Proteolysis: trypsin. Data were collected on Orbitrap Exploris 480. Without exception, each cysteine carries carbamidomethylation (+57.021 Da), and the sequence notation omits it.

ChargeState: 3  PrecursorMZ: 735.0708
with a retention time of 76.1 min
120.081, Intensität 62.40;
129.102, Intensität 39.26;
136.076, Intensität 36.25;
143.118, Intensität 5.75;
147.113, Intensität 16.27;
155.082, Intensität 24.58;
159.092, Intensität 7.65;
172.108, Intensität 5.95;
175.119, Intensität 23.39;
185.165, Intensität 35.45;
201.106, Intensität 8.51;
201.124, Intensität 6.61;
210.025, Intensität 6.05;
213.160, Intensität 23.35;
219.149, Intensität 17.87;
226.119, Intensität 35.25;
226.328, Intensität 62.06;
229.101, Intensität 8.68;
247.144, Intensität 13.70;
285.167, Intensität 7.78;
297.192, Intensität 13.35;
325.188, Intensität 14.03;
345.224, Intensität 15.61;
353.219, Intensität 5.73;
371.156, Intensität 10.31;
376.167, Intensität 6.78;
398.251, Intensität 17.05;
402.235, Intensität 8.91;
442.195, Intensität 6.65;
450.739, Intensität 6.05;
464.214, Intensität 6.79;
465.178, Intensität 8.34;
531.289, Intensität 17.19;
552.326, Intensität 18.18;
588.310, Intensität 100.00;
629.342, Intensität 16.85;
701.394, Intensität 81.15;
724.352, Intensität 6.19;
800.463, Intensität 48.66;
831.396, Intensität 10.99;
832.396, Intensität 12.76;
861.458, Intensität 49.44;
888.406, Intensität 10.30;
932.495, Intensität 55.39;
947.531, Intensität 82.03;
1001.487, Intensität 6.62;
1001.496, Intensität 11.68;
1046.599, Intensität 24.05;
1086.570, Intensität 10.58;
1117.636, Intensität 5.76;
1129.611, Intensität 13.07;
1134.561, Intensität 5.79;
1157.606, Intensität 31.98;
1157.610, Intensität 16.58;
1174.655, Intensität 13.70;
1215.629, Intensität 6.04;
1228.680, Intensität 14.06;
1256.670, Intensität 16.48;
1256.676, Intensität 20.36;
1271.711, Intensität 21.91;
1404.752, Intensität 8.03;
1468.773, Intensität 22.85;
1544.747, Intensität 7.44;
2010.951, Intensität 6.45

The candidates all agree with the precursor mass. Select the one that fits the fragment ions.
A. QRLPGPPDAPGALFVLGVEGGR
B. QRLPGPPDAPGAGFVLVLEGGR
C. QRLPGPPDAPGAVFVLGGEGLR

QRLPGPPDAPGAVFVLGGEGLR, labeled C. Counting the matched b and y ions gives 13 for A, 14 for B and 19 for C.

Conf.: very high, 99%
Identified fragments: {"120.081": "imm F", "155.082": "int PG", "175.119": "y1", "185.165": "int VL-CO", "213.160": "int VL", "219.149": "int VF-CO", "226.119": "int APG", "247.144": "int VF", "285.167": "b2", "325.188": "int PGAV", "345.224": "y3", "398.251": "b3", "464.214": "int PGPPD", "531.289": "y5", "552.326": "b5", "588.310": "y6", "701.394": "y7", "800.463": "y8", "861.458": "b8", "932.495": "b9", "947.531": "y9", "1046.599": "y10", "1086.570": "b11", "1117.636": "y11", "1129.611": "a12", "1157.606": "b12", "1174.655": "y12", "1228.680": "a13", "1256.676": "b13", "1271.711": "y13"}